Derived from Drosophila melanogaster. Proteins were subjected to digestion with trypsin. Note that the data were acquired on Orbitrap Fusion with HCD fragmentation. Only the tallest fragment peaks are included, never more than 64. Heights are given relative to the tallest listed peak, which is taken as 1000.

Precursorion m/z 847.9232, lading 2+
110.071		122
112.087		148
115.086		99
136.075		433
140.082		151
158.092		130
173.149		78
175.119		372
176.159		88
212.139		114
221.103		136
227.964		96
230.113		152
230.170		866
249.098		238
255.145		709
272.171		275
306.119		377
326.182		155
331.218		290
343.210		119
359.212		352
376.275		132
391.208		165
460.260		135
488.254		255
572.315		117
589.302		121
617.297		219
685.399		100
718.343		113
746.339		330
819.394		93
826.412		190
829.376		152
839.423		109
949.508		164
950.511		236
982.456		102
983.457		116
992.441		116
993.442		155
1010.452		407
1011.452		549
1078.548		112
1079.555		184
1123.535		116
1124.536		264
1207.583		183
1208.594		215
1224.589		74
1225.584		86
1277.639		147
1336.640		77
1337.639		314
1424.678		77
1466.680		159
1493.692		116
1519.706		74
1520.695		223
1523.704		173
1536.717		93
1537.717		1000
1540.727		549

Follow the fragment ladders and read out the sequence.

Precursor m/z 847.9232, charge 2+, neutral mass 1693.832 Da.

y ladder as read from the C-terminus, with water plus a proton (19.018) as the base:
y1 175.119: +156.101 = R
y2 272.171: +97.052 = P
y3 343.210: +71.039 = A
y5 572.315: +229.105 = a gap consistent with Q + T
y6 685.399: +113.084 = L/I
y8 949.508: +264.109 = a gap consistent with T + Y
y9 1078.548: +129.040 = E
y10 1207.583: +129.035 = E
y11 1336.640: +129.057 = E
The whole peptide (MH+) lies 358.20 above the last y ion, matching E with the terminal +229.16

In the b series, reading runs from the N-terminus and begins at a proton (1.007):
b1 359.212: +358.205 = E with the terminal +229.16
b2 488.254: +129.042 = E
b3 617.297: +129.043 = E
b4 746.339: +129.042 = E
b6 1010.452: +264.113 = a gap consistent with T + Y
b7 1123.535: +113.083 = L/I
b8 1224.589: +101.054 = T

Given the precursor mass, the b ion at 1224.589 and the y ion at 343.210 break bonds that are 128.05 apart: Q

That gives [TMT6plex]-EEEE[264.113 Da]LTQAPR; these steps do not settle the rest. Leu and Ile weigh the same, so both are written L.

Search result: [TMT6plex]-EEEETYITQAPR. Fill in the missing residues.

Gap 264.113 -> TY (264.111)
Total: 1693.836 Da calculated, 1693.832 Da from the precursor.

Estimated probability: 99%
Ions assigned:
- 112.087: R-NH3 immonium
- 136.075: Y immonium
- 158.092: y1-NH3
- 175.119: y1
- 230.113: int. TQ
- 230.170: whole tag
- 255.145: y2-NH3
- 272.171: y2
- 326.182: y3-NH3
- 331.218: a1
- 343.210: y3
- 359.212: b1
- 460.260: a2
- 488.254: b2
- 572.315: y5
- 589.302: a3
- 617.297: b3
- 685.399: y6
- 718.343: a4
- 746.339: b4
- 829.376: b5-H2O
- 949.508: y8
- 982.456: a6
- 983.457: a6 M+1
- 992.441: b6-H2O
- 1010.452: b6
- 1078.548: y9
- 1123.535: b7
- 1207.583: y10
- 1208.594: y10 M+1
- 1224.589: b8
- 1225.584: b8 M+1
- 1336.640: y11